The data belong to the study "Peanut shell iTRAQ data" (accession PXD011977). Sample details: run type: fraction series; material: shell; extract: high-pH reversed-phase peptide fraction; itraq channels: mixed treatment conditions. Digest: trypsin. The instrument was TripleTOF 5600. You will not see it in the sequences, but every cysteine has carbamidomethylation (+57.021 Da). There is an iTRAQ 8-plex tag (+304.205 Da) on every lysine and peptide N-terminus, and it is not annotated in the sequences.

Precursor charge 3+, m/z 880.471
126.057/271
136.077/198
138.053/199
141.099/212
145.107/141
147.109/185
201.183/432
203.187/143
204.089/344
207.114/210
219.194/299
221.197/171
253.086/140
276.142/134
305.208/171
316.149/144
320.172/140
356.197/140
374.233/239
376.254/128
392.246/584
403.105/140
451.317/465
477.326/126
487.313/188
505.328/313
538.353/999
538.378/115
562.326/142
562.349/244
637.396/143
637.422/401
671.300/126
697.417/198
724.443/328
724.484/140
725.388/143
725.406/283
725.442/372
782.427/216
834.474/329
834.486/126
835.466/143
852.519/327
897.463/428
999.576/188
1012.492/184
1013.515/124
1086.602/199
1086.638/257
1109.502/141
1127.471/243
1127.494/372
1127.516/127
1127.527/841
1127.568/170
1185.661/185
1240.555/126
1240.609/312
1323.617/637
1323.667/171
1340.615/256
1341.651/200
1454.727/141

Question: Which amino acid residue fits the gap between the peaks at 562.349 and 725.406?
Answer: The spacing of 163.057 matches tyrosine (Y), whose residue mass is 163.063.

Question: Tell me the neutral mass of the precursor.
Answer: The value is 2638.391 Da, the product of (m/z − 1.00728) and 3.

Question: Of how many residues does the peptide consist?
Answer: It contains 19 residues.

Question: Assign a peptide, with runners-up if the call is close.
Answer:
  SLGYGDN[Deamidated]DITLVSFQSVSK - high, 99%

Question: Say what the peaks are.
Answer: 451.317 is y1, 538.353 is y2, 637.422 is y3, 724.443 is y4, 852.519 is y5, 999.576 is y6, 1086.602 is y7, 1185.661 is y8, 392.246 is b1, 505.328 is b2, 562.349 is b3, 725.406 is b4, 782.427 is b5, 897.463 is b6, 1012.492 is b7, 1127.516 is b8, 1240.609 is b9, 1341.651 is b10, 1454.727 is b11, 834.486 is y5-H2O, 835.466 is y5-NH3, 487.313 is b2-H2O, 1109.502 is b8-H2O, 1323.617 is b10-H2O, 477.326 is a2, 697.417 is a4, 136.077 is immonium Y

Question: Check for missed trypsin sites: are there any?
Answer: None were missed.

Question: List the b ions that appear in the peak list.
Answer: b1, b2, b3, b4, b5, b6, b7, b8, b9, b10 and b11.